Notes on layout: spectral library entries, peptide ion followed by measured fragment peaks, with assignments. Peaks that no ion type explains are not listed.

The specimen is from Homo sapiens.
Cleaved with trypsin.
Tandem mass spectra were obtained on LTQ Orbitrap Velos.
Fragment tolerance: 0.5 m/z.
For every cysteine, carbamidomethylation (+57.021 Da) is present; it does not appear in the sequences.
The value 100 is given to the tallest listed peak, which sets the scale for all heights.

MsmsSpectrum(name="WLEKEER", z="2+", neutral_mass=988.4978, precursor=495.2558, peaks={175.10: (12, "y1"), 272.27: (36, "a2"), 300.28: (10, "b2"), 304.25: (47, "y2"), 336.76: (8, "y5-H2O 2+"), 402.42: (19, "y6 2+"), 416.35: (10, "y3-NH3"), 429.43: (9, "b3"), 433.20: (25, "y3"), 561.35: (44, "y4"), 562.37: (10, "y4 M+1"), 672.43: (11, "y5-H2O"), 686.47: (16, "b5"), 687.44: (8, "b5 M+1"), 690.44: (100, "y5"), 691.43: (28, "y5 M+1"), 803.55: (21, "y6"), 804.56: (9, "y6 M+1"), 815.61: (12, "b6")})
Estimated probability: 99%